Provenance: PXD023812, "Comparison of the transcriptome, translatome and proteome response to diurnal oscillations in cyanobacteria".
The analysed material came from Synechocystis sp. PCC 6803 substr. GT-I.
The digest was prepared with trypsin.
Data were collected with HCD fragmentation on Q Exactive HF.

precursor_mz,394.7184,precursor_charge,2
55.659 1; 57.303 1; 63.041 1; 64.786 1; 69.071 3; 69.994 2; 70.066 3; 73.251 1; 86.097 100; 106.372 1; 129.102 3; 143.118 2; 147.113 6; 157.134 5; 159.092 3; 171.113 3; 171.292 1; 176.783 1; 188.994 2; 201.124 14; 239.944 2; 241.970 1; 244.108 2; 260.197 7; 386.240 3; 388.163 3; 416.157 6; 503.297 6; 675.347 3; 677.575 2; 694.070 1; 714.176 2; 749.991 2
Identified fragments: immonium L/I at 86.097, y1-H2O at 129.102, a2 at 143.118, y1 at 147.113, immonium W at 159.092, b2 at 171.113, int GW at 244.108, y2 at 260.197, int GDGW at 416.157, y4 at 503.297, y6 at 675.347
First choice: IGDGWIK
Certainty: uncertain
Could also be: IGDGWLK [uncertain]
Measured neutral mass: 787.422 Da